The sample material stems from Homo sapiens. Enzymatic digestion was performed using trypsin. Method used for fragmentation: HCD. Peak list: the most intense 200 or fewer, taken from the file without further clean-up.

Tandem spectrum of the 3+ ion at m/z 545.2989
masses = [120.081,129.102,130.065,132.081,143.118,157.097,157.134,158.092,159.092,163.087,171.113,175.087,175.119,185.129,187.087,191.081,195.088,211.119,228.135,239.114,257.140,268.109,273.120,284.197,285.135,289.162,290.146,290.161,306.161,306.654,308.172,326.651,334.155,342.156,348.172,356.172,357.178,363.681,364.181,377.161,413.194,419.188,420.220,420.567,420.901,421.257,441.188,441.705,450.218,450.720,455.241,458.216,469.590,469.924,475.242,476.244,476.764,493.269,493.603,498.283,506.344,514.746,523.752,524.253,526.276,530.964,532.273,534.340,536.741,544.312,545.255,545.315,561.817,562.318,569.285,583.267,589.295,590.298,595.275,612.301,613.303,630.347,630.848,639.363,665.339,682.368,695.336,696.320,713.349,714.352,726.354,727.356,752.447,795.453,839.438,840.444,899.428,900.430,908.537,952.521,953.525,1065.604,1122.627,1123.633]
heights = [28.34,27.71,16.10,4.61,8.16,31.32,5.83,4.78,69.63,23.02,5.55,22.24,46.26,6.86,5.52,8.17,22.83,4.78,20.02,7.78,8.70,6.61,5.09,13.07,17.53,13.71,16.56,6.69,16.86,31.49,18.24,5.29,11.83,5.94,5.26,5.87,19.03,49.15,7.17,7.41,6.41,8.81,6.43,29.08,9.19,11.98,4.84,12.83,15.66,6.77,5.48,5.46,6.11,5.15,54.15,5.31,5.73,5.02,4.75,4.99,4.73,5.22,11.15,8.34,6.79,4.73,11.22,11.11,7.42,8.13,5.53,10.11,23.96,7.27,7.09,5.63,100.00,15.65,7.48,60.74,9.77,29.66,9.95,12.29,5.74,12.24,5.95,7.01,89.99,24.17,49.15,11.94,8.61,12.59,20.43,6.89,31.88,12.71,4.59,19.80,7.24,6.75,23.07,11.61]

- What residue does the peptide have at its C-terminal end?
  Arginine, symbol R.

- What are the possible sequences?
  1) [+43.0058]-LAFHGILLHGLEDR 99%

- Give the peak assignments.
  589.295 y5 | 363.681 y6++ | 726.354 y6 | 175.119 y1 | 157.097 b1 | 630.347 y11++ | 420.567 y11+++ | 120.081 F immonium | 129.102 a1 | 561.817 y10++ | 1122.627 y10 | 195.088 internal-HG | 839.438 y7 | 228.135 b2 | 952.521 y8 | 308.172 internal-HGI | 285.135 internal-FH | 290.146 y2 | 590.298 y5 13C | 284.197 internal-GIL | 795.453 b7 | 682.368 b6 | 421.257 internal-HGIL | 727.356 y6 13C | 1123.633 y10 13C | 532.273 y4 | 630.848 y11++ 13C | 420.901 y11+++ 13C | 419.188 y3 | 257.140 internal-FH-CO | 143.118 internal-GI-CO | 562.318 y10++ 13C | 953.525 y8 13C | 364.181 y6++ 13C | 569.285 b5 | 840.444 y7 13C | 1065.604 y9 | 420.220 y7++ | 413.194 internal-AFHG | 469.590 y12+++ | 342.156 internal-FHG | 356.172 internal-AFH | 476.764 y8++ | 171.113 internal-GI | 455.241 internal-FHGI | 469.924 y12+++ 13C | 273.120 y2-NH3 | 493.269 y13+++ | 158.092 y1-NH3 | 493.603 y13+++ 13C | 908.537 b8